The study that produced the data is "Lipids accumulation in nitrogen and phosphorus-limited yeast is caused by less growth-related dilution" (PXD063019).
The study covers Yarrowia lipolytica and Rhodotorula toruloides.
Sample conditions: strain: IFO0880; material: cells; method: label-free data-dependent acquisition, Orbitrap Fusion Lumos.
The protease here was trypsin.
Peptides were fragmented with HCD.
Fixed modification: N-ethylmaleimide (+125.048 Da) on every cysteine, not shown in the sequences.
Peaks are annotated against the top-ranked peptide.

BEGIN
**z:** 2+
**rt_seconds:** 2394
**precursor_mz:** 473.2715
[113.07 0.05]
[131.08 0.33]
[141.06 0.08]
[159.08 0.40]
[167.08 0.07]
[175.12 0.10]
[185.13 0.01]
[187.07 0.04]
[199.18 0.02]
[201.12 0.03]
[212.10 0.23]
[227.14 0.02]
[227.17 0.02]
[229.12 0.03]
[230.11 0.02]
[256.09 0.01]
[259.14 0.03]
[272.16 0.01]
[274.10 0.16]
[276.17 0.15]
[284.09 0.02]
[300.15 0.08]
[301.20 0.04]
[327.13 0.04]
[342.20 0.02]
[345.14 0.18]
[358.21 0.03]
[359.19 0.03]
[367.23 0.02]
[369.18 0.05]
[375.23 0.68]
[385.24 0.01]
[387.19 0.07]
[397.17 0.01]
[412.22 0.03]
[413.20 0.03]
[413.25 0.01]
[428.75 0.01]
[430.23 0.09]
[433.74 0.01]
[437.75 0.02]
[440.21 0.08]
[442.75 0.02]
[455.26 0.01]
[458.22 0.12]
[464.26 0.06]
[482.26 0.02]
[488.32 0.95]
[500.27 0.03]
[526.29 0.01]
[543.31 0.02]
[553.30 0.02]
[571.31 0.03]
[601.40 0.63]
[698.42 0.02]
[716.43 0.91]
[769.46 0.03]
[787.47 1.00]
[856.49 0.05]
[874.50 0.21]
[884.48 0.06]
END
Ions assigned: 787.47 = y7+, 488.32 = y4+, 716.43 = y6+, 375.23 = y3+, 601.40 = y5+, 159.08 = b2+, 131.08 = a2+, 212.10 = b3-H2O+, 874.50 = y8+, 345.14 = b4+, 274.10 = int. SAD, 276.17 = y2+, 458.22 = b5+, 175.12 = y1+, 430.23 = a5+, 141.06 = b2-H2O+, 440.21 = b5-H2O+, 300.15 = int. ADL, 387.19 = int. SADL, 464.26 = parent-H2O++, 856.49 = y8-H2O+, 327.13 = b4-H2O+, 187.07 = int. AD, 301.20 = y5++, 259.14 = y2-NH3+, 571.31 = b6+, 769.46 = y7-H2O+, 229.12 = int. DL, 201.12 = int. VT, 358.21 = y3-NH3+, 199.18 = int. LI-CO, 227.17 = int. LI, 437.75 = y8++, 342.20 = int. DLI, 698.42 = y6-H2O+, 230.11 = b3+, 553.30 = b6-H2O+, 543.31 = a6+, 428.75 = y8-H2O++, 256.09 = int. SAD-H2O
Best match: ASADLIVTR
Estimated confidence: very high
Mods: none
Theoretical neutral mass: 944.5291 Da
Precursor mass error: -0.7 ppm
Share of listed intensity explained: 93%
Bond coverage: 8 of 8
Neutral mass: 944.528 Da